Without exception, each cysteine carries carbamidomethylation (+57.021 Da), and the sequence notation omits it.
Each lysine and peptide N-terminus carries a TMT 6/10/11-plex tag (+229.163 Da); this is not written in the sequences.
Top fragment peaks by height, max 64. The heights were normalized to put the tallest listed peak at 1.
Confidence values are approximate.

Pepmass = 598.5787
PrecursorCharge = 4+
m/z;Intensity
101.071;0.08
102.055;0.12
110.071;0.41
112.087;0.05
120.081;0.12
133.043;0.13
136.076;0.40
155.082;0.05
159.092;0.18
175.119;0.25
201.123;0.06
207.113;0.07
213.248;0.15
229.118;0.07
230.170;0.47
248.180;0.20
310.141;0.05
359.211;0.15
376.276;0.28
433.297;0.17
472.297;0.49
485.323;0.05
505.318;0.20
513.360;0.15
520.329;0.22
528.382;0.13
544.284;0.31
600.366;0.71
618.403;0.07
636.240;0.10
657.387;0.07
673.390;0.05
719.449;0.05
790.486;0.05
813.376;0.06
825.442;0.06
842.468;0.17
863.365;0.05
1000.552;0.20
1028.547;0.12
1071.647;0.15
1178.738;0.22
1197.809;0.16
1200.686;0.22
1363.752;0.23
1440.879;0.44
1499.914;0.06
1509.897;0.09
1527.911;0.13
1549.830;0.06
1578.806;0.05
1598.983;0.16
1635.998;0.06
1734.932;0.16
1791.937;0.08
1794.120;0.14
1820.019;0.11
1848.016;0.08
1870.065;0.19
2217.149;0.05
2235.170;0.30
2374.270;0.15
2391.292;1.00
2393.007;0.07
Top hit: RVDQNWYEGKIPGTNR
Estimated confidence: confident
Close rivals: none in contention
Elemental formula: C100[13C]8H169N29[15N]2O30; Mass error: -0.2 ppm; Share of listed intensity explained: 47%; Backbone bonds with an ion: 8 of 15; Protein match: Sorbin and SH3 domain-containing protein 2 (SORBS2, O94875); Measured neutral mass: 2390.286 Da
What each peak is:
- 2391.292: prec
- 600.366: b(3)
- 230.170: tag ion
- 136.076: imm Y
- 544.284: y(5)
- 175.119: y(1)
- 1363.752: y(10)
- 1200.686: y(9)
- 1000.552: a(6)
- 159.092: imm W
- 842.468: b(5)
- 1734.932: b(10)
- 1071.647: y(8)
- 102.055: imm E
- 1028.547: b(6)
- 1820.019: a(11)
- 1848.016: b(11)
- 101.071: imm Q
- 1791.937: y(13)
- 1549.830: y(11)
- 825.442: b(5)-17
- 112.087: imm R-17

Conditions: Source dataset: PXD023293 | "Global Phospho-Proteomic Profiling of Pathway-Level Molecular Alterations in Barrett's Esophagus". organism=Homo sapiens. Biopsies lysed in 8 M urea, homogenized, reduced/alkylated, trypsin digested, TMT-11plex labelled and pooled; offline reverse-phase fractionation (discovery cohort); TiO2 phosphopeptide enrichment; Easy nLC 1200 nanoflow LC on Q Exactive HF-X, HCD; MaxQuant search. Recorded for this sample: material: esophageal biopsy; multiplexed: Barrett's esophagus, paired adjacent normal and non-Barrett's control biopsies. For digestion, trypsin was used. Acquisition instrument: Q Exactive HF-X. The peak lists were processed by MaxQuant, which moves fragments of known charge to their 1+ m/z.